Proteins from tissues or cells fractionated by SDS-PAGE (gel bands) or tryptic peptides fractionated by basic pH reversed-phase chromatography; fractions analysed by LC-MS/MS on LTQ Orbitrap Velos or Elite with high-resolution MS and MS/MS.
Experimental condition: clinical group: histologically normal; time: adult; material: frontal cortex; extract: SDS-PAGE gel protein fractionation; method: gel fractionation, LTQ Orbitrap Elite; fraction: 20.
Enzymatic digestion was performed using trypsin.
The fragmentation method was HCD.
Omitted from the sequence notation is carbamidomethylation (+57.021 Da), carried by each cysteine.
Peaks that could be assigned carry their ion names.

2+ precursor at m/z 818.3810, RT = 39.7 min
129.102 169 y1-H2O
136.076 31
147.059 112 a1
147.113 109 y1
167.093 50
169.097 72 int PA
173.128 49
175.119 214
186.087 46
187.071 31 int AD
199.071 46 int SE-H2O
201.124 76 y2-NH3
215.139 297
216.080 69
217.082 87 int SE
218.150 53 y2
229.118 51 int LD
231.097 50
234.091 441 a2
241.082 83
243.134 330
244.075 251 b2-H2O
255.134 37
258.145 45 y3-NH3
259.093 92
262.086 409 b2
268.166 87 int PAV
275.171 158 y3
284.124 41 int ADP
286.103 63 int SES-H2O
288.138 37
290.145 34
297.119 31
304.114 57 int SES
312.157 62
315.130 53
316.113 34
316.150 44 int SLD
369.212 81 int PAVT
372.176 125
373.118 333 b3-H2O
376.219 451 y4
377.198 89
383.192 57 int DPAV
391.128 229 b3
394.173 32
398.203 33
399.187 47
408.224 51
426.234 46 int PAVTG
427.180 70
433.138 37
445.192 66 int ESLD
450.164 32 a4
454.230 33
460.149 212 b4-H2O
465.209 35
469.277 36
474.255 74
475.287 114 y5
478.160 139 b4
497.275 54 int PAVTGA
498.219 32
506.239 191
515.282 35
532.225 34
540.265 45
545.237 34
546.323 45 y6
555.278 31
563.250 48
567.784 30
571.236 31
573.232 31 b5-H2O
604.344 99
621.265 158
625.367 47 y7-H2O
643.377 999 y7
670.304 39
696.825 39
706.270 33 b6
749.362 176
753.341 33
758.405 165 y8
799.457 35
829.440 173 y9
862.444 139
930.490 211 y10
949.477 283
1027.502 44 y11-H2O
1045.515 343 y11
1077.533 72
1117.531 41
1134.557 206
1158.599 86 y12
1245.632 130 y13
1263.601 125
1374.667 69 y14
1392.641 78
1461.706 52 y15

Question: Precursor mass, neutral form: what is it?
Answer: 1634.747 Da, found by subtracting 1.00728 from the m/z and multiplying the difference by 2.

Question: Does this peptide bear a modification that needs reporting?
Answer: Yes, modified as follows: carbamylation on the N-terminus.

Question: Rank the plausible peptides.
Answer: (carb)-MSESLDTADPAVTGAK 99%

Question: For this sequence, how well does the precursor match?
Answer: A theoretical m/z of 818.3802 puts the error at +1.0 ppm.

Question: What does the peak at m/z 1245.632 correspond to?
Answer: The ion y13 gives the peak at m/z 1245.632; it corresponds to the last 13 residues (SLDTADPAVTGAK), charge 1+.